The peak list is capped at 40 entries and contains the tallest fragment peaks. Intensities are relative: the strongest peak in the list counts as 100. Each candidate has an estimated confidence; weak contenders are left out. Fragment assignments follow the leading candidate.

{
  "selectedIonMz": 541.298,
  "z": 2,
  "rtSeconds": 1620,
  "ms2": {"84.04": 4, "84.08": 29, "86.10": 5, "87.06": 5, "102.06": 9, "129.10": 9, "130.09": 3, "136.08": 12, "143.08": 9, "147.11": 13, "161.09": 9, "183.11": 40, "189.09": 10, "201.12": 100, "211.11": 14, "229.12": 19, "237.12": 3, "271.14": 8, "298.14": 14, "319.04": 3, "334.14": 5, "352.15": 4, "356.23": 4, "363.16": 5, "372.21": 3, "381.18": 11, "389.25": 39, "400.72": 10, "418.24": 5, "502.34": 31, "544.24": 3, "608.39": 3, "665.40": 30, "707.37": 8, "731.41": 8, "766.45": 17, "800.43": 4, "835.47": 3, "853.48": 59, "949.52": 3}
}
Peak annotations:
y1+ +K: 147.11
y2+ +K(+114.04): 389.25
y3+ +I: 502.34
y4+ +Y: 665.40
y5+ +T: 766.45
y6+ +S: 853.48
b2+ +EV: 229.12
y1-H2O+: 129.10
y1-NH3+: 130.09
y6-H2O+: 835.47
y6-H2O++: 418.24
b2-H2O+: 211.11
b3-H2O+: 298.14
a1+: 102.06
a2+: 201.12
internal-ST-CO: 161.09
internal-ST: 189.09
internal-STY-H2O: 334.14
internal-STY: 352.15
internal-IK(+114.04): 356.23
immonium E-H2O: 84.04
immonium K-NH3: 84.08
immonium L/I: 86.10
immonium Y: 136.08
Candidate: EVSTYIK(+114.04)K
Est. probability: 0.99
Modified residues: a diglycine remnant of ubiquitin on K7
Molecular formula: C48H80N12O16
Calculated monoisotopic mass: 1080.5815 Da
Cleavages seen: 6 of 7
Order not fixed by the main ion series: E1-V2

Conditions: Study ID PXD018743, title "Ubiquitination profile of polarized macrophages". Sample: Mus musculus. Conditions of this sample: material: macrophages; treatment: vehicle (PBS); extract: K-ε-GG ubiquitin remnant peptide enrichment. Digest: trypsin. For these measurements the instrument was Q Exactive and fragmentation was done by HCD.